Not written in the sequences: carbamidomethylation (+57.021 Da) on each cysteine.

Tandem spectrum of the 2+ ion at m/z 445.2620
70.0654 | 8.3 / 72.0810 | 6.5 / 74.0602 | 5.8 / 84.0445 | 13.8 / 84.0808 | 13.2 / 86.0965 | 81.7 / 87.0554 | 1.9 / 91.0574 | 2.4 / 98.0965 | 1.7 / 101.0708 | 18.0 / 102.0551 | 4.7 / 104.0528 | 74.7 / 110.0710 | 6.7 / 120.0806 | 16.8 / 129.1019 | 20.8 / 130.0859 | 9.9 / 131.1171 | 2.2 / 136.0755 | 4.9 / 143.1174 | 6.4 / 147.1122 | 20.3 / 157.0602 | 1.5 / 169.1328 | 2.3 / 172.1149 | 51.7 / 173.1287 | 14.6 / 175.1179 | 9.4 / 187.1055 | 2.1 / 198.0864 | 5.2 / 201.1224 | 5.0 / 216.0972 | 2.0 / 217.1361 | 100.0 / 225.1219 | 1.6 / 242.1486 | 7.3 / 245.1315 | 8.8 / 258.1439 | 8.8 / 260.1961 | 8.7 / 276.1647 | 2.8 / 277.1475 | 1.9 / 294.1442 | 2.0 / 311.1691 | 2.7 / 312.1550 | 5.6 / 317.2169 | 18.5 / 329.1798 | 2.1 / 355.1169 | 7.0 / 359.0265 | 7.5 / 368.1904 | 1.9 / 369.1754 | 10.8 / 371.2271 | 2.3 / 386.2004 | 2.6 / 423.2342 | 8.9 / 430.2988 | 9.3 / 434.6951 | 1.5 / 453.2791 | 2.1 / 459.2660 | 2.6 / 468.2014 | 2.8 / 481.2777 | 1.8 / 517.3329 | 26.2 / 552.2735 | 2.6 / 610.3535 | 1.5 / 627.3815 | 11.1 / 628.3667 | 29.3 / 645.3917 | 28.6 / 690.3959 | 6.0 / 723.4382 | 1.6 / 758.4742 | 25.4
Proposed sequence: MLQSLGLK, probability 0.99
Molecular formula: C39H72N10O11S; Precursor mass error: -0.9 ppm; Share of listed intensity explained: 73%; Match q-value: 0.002; Observed mass: 888.509 Da; Stretches of unproven order: none
Fragment matches:
immonium Q-NH3 84.0445
immonium K-NH3 84.0808
immonium L/I 86.0965
immonium Q 101.0708
immonium M 104.0528
y1-H2O 129.1019
y1-NH3 130.0859
y1 147.1122
int. SL-CO 173.1287
int. QS-H2O 198.0864
int. SL 201.1224
int. QS 216.0972
a2 217.1361
int. LQ 242.1486
b2 245.1315
int. SLG 258.1439
y2 260.1961
int. LQS-H2O 311.1691
y3 317.2169
int. LQS 329.1798
y7-NH3 2+ 371.2271
int. QSLG 386.2004
y4 430.2988
y5 517.3329
y6-H2O 627.3815
y6-NH3 628.3667
y6 645.3917
y7 758.4742

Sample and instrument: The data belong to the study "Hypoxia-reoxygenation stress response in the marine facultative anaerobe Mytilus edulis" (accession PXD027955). The sample was prepared from Mytilus edulis. Recorded for this sample: material: digestive gland mitochondria; extract: phosphoprotein enrichment; treatment: normoxic control. Digestion enzyme: trypsin. The experiment used Q Exactive as its mass spectrometer.